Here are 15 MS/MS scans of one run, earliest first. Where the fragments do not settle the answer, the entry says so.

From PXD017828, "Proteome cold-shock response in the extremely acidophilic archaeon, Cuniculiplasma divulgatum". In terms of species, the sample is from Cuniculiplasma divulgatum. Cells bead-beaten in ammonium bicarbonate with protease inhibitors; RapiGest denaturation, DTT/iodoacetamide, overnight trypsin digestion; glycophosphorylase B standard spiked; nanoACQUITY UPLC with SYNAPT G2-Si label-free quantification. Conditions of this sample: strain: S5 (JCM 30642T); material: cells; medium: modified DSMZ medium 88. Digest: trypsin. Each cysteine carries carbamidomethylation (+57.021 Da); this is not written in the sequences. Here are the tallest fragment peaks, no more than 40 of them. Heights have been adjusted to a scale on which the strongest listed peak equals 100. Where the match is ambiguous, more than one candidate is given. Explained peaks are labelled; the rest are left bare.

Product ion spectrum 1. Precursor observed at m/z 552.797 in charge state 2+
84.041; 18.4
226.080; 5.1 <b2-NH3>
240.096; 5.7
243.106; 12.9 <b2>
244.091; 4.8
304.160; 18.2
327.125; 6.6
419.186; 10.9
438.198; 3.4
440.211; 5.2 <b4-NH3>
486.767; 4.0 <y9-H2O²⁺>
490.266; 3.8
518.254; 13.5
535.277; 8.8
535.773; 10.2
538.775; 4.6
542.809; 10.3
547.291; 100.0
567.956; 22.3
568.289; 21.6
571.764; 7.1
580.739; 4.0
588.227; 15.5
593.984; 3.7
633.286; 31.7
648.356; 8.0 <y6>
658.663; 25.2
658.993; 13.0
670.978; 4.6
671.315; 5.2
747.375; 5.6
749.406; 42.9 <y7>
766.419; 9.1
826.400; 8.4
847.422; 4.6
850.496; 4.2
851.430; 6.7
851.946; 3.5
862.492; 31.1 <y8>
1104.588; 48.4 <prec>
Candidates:
- NQITTGETIK (0.90)

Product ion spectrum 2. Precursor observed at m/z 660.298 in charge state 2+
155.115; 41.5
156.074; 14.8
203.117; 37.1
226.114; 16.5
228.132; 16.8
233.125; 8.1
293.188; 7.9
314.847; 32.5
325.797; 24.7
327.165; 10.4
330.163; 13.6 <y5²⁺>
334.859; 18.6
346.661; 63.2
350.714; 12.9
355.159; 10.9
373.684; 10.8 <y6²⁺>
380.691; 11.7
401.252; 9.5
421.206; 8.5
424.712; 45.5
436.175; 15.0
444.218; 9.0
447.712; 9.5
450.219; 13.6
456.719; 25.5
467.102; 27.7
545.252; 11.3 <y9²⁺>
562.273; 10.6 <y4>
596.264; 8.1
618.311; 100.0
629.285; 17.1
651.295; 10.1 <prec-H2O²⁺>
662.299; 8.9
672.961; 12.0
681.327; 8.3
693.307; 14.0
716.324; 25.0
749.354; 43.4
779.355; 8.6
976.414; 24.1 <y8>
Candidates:
- ETLDDSPYSHR (0.90)

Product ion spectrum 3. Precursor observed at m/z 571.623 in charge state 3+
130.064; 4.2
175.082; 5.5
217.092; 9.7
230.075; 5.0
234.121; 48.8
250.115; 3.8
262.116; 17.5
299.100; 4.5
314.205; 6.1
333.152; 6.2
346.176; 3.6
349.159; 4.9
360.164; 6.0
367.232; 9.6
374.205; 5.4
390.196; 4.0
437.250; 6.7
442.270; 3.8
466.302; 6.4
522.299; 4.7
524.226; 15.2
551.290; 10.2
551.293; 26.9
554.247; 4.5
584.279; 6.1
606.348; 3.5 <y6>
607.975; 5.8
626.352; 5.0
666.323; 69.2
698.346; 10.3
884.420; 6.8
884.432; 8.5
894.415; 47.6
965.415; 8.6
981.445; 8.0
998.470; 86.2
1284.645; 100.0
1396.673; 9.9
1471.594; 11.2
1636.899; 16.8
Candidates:
- KIVEEDTEYLATSSK (0.60)
- none of these (0.40)

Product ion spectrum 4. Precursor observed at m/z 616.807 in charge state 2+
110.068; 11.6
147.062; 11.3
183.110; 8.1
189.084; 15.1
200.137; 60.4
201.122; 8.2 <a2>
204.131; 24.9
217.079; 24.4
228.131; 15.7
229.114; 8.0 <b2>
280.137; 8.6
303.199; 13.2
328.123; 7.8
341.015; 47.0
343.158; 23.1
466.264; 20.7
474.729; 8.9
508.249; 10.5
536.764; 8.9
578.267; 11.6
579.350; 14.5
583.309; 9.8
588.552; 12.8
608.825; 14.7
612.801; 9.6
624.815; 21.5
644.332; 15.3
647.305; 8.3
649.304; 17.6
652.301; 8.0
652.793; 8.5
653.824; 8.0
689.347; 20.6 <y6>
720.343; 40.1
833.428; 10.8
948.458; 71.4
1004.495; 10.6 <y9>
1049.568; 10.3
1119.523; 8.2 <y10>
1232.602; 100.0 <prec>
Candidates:
- LDDSIAQDDLK (0.90)

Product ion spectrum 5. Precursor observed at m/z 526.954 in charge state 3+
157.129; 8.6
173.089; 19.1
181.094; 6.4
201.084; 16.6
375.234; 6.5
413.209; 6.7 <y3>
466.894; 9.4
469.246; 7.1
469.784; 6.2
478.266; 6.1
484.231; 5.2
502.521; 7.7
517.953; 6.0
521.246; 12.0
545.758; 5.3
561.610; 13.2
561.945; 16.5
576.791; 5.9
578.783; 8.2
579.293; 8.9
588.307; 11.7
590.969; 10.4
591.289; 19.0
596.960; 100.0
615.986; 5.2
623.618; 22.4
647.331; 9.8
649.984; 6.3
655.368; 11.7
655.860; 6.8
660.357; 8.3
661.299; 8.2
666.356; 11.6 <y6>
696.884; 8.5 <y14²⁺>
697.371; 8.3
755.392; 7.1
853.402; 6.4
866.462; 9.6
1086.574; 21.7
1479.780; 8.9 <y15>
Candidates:
- VSGVVESAAIGVPHEK (0.90)

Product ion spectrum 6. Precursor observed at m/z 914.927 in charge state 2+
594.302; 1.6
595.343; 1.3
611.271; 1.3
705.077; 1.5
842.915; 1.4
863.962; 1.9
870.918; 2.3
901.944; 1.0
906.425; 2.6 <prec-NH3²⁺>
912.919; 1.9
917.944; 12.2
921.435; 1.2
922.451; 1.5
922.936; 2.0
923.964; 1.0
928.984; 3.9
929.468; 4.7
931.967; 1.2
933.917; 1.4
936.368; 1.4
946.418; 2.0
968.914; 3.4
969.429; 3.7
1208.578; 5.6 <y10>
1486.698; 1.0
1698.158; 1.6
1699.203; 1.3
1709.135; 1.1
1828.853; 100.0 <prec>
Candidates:
- LGYADTPVYICENGEK (0.60)
- none of these (0.40)

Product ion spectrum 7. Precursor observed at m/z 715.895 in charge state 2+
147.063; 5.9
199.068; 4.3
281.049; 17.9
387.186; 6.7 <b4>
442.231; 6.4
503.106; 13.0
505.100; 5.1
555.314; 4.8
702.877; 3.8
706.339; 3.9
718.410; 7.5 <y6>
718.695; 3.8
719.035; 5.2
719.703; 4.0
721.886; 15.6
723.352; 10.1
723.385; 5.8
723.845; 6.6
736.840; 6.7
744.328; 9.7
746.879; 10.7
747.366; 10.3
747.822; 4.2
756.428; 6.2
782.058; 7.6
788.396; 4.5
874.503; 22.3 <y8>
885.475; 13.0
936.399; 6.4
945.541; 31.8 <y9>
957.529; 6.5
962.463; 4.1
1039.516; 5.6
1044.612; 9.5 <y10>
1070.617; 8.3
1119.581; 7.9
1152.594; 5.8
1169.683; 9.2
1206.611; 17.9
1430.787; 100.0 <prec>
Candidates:
- SVAEVAGVTEVTIR (0.90)

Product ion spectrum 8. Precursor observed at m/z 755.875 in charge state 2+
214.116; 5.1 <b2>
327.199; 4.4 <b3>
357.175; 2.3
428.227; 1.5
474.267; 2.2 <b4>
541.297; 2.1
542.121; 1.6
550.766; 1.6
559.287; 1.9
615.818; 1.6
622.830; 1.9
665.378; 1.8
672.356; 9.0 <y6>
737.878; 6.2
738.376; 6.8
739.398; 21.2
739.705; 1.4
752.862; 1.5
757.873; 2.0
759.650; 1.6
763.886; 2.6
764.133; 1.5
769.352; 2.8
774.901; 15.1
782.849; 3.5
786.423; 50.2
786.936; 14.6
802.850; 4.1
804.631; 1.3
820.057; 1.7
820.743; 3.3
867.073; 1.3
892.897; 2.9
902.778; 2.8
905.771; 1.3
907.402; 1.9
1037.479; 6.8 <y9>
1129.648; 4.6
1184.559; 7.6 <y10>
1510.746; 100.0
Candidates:
- VNLFDSYPEALDK (0.90)

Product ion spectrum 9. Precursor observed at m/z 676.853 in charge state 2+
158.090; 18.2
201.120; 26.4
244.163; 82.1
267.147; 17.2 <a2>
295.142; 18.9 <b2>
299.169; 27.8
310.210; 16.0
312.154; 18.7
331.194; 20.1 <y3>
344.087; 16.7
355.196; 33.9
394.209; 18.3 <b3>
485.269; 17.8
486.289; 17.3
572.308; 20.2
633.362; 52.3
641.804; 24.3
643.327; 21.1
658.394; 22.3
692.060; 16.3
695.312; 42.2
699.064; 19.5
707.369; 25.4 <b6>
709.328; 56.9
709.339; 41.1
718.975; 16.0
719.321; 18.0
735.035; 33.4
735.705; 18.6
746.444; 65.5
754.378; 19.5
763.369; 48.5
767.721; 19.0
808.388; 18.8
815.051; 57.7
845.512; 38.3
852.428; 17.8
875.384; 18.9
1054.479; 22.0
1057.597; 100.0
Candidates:
- FFVVDVVTDPSK (0.90)

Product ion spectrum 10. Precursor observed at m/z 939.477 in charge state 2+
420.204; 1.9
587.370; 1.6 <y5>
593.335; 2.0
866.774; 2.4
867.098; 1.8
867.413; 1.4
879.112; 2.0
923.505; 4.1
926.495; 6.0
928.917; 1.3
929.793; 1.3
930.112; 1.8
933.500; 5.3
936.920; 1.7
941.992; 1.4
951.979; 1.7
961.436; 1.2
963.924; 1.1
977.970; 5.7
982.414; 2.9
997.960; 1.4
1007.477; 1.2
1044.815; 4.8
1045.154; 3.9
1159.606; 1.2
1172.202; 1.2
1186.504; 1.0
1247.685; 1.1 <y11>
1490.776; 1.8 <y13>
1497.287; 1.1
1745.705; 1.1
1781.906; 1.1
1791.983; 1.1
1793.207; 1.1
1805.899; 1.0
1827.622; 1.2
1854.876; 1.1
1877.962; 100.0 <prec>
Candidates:
- SGGSVNETELIM[Oxidation]GLVIDK (0.60)
- none of these (0.40)

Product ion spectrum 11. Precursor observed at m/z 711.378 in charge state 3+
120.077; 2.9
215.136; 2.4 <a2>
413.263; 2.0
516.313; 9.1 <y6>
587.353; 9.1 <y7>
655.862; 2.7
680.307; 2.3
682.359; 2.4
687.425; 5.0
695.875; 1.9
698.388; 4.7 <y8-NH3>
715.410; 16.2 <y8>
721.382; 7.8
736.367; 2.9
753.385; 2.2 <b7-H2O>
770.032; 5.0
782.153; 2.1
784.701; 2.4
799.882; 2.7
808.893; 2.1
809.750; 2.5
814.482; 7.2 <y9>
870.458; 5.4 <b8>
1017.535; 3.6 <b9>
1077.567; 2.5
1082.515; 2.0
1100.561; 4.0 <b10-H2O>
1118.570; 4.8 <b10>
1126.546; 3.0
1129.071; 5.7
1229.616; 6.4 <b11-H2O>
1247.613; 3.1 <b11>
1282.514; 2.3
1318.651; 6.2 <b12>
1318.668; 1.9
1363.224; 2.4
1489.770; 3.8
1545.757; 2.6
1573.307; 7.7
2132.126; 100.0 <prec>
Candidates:
- ELGIKDDVFTEAVQAGGAALK (0.90)

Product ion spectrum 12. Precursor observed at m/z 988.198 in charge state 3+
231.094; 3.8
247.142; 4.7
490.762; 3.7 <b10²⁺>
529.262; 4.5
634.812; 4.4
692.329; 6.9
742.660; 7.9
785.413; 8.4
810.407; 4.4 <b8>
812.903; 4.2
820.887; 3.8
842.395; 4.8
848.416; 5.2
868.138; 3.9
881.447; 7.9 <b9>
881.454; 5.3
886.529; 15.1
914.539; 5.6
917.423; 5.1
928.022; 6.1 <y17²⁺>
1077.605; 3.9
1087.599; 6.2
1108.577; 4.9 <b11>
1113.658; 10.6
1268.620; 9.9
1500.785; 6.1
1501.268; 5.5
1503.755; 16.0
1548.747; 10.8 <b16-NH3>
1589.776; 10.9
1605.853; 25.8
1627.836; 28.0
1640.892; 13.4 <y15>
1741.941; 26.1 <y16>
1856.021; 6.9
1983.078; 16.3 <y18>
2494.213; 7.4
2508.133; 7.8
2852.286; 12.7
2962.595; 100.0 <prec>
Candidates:
- NEKPVGANAVQITGGEPTIRDDILDVIK (0.60)
- none of these (0.40)

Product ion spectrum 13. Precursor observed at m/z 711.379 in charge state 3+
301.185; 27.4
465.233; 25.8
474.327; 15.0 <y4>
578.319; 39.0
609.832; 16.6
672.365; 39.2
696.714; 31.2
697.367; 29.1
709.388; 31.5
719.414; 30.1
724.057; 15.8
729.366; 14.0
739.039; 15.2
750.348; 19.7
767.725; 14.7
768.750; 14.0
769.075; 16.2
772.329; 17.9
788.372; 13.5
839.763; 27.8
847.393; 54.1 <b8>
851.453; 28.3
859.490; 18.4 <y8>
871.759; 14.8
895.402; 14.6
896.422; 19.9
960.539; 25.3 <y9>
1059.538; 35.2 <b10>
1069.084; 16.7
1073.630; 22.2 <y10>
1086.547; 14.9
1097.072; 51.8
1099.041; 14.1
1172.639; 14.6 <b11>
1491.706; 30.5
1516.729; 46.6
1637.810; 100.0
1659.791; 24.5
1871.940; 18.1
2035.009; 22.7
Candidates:
- M[Oxidation]LVDSLGDIVITNDGVTILK (0.90)

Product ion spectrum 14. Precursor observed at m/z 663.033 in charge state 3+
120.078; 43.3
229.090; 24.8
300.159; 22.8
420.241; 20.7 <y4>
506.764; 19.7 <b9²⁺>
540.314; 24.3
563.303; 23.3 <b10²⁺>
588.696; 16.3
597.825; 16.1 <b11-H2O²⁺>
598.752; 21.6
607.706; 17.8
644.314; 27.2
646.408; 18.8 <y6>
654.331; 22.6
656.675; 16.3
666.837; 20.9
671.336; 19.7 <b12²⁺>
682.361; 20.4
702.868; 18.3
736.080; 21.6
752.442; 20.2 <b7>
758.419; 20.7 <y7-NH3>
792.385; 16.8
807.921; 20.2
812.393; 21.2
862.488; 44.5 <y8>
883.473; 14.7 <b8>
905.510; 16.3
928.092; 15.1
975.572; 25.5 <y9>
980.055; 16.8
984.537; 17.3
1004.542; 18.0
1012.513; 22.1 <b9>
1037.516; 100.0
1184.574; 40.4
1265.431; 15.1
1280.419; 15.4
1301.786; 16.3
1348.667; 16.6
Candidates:
- GINRPTLMELSEIISSVK (0.90)

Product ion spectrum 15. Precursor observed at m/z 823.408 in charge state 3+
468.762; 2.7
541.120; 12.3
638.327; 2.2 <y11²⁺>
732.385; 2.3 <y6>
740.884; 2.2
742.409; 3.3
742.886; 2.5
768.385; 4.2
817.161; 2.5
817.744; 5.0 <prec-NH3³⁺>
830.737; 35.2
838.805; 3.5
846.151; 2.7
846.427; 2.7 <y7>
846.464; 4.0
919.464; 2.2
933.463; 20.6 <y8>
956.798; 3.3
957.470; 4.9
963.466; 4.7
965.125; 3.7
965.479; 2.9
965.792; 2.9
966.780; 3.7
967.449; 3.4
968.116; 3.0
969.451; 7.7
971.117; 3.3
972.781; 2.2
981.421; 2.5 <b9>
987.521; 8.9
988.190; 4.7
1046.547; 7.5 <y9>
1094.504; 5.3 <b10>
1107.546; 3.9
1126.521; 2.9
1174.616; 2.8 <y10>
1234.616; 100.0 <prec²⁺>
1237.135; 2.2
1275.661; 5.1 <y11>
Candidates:
- EFSSSSELNIVTQISNDLSELR (0.90)